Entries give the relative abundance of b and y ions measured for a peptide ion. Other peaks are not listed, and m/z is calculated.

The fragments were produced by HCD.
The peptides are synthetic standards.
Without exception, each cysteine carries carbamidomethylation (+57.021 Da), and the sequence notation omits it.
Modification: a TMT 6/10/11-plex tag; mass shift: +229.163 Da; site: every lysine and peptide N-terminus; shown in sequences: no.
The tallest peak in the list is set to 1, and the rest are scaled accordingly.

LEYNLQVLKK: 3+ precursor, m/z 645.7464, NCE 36
1463.935 | 0.020 y8
1300.872 | 0.060 y7
1202.698 | 0.150 b8
1186.829 | 0.080 y6
1089.614 | 0.300 b7
1073.745 | 0.240 y5
990.546 | 0.550 b6
945.686 | 0.440 y4
862.487 | 0.450 b5
846.618 | 0.650 y3
796.992 | 0.740 y9++
780.482 | 0.430 b9++
749.403 | 1.000 b4
733.534 | 0.440 y2
732.471 | 0.590 y8++
650.939 | 0.280 y7++
635.360 | 0.370 b3
593.918 | 0.270 y6++
537.376 | 0.330 y5++
472.297 | 0.820 b2
423.812 | 0.380 y3++
376.276 | 0.790 y1
367.270 | 0.160 y2++
343.254 | 0.570 b1

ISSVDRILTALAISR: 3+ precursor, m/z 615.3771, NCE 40
1469.889 | 0.040 b12
1398.852 | 0.040 b11
1285.768 | 0.050 b10
1214.731 | 0.020 b9
957.609 | 0.310 y9
844.525 | 1.000 y8
835.506 | 0.160 b14++
791.990 | 0.070 b13++
751.438 | 0.260 y14++
735.448 | 0.530 b12++
731.441 | 0.790 y7
707.922 | 0.050 y13++
699.930 | 0.540 b11++
664.406 | 0.020 y12++
643.388 | 0.490 b10++
630.393 | 0.280 y6
616.387 | 0.240 b4
614.872 | 0.020 y11++
607.869 | 0.130 b9++
559.356 | 0.180 y5
557.359 | 0.650 y10++
517.318 | 0.260 b3
500.803 | 0.040 b7++
446.272 | 0.170 y4
444.261 | 0.270 b6++
375.235 | 0.060 y3
343.254 | 0.190 b1
262.151 | 0.100 y2
175.119 | 0.600 y1

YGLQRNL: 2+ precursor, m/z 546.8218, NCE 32
700.410 | 0.370 y6
691.398 | 0.420 b4
643.389 | 0.040 y5
563.339 | 0.630 b3
530.305 | 0.060 y4
481.274 | 0.480 b6++
450.255 | 0.290 b2
424.253 | 1.000 b5++
402.246 | 0.080 y3
393.234 | 0.320 b1
246.145 | 0.140 y2
132.102 | 0.090 y1

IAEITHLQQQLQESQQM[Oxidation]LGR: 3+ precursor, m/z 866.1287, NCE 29
1702.854 | 0.050 y14
1589.770 | 0.140 y13
1461.711 | 0.210 y12
1391.784 | 0.020 b10
1333.653 | 0.200 y11
1263.726 | 0.030 b9
1211.634 | 0.020 b19++
1205.594 | 0.360 y10
1183.123 | 0.030 b18++
1135.667 | 0.120 b8
1127.566 | 0.050 y19++
1126.581 | 0.040 b17++
1092.510 | 0.470 y9
1053.063 | 0.050 b16++
1007.609 | 0.230 b7
989.034 | 0.060 b15++
964.452 | 0.290 y8
925.004 | 0.060 b14++
920.460 | 0.040 y15++
894.525 | 0.450 b6
881.488 | 0.180 b13++
835.409 | 0.320 y7
816.967 | 0.240 b12++
757.466 | 0.930 b5
752.938 | 0.430 b11++
748.377 | 0.080 y6
696.396 | 0.950 b10++
656.418 | 0.280 b4
632.367 | 0.580 b9++
620.318 | 0.110 y5
603.301 | 0.020 y10++
568.337 | 0.800 b8++
543.334 | 0.230 b3
504.308 | 0.530 b7++
492.260 | 0.090 y4
447.766 | 1.000 b6++
414.291 | 0.050 b2
345.224 | 0.120 y3
343.254 | 0.130 b1
232.140 | 0.180 y2
175.119 | 0.090 y1

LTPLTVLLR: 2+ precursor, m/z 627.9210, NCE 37
1080.723 | 0.177 b8
967.639 | 0.471 b7
912.588 | 0.647 y8
854.555 | 0.588 b6
811.540 | 0.941 y7
755.486 | 0.529 b5
654.439 | 0.235 b4
601.403 | 0.059 y5
444.302 | 0.706 b2
401.287 | 0.059 y3
343.254 | 0.765 b1
288.203 | 0.059 y2
175.119 | 1.000 y1

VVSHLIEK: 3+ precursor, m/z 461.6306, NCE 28
765.482 | 0.010 b5
731.486 | 0.060 y4
652.398 | 0.140 b4
618.402 | 0.280 y3
515.339 | 0.130 b3
505.318 | 0.350 y2
504.308 | 0.040 b7++
439.787 | 0.070 b6++
434.776 | 0.020 y5++
428.307 | 0.030 b2
383.245 | 0.440 b5++
376.276 | 0.140 y1
366.247 | 0.020 y4++
329.239 | 0.010 b1
326.703 | 1.000 b4++
309.705 | 0.030 y3++